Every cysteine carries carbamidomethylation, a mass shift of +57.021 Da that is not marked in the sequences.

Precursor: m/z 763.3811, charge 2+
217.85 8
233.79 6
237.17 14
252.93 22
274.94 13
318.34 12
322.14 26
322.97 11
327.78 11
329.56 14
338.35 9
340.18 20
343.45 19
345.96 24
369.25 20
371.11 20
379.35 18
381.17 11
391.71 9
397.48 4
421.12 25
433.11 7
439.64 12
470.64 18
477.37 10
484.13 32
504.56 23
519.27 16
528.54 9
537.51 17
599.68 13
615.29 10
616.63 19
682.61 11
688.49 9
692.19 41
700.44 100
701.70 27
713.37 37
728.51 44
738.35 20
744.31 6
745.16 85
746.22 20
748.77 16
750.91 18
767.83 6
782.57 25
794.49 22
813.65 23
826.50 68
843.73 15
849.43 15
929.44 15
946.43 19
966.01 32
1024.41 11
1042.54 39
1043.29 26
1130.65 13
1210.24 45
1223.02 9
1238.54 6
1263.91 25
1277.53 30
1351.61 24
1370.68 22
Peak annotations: 371.11 b4, 484.13 b5, 700.44 y5, 713.37 b7, 813.65 y6, 826.50 b8, 1042.54 y8, 1238.54 b11, 1351.61 b12
Best candidate: [-17.0265]-QAMGLNDLPEWLR
Confidence in the match: confident
Mods: cyclisation to pyroglutamate on the N-terminus
Chemical formula: C68H104N18O20S
Calculated monoisotopic mass: 1524.7395 Da
Explained intensity: 24%
Stretches of unproven order: Q1-G4, N6-D7, P9-W11

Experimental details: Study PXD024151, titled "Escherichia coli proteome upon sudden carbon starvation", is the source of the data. Sample source (organism): Escherichia coli. Digested with trypsin. The measurements used LTQ Orbitrap Elite as the mass spectrometer and CID for fragmentation. Fragment masses are of low resolution, good to about 0.5 m/z.